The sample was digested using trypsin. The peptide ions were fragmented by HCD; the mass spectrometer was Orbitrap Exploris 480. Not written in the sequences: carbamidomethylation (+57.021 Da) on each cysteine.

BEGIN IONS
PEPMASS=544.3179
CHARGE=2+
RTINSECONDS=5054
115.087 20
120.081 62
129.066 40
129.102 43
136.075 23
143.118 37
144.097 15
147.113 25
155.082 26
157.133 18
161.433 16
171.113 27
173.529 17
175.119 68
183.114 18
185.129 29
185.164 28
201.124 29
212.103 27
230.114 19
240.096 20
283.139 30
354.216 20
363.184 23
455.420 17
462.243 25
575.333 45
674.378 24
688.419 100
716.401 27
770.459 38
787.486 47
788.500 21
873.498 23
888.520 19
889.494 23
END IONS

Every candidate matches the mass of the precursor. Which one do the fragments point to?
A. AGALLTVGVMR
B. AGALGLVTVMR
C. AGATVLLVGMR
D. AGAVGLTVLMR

Result: C, AGATVLLVGMR.

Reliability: firm
Peak annotations: 688.419 y6 | 175.119 y1 | 787.486 y7 | 575.333 y5 | 129.066 b2 | 770.459 y7-NH3 | 283.139 b4-H2O | 212.103 internal GAT-H2O | 462.243 y4 | 363.184 y3 | 230.114 internal GAT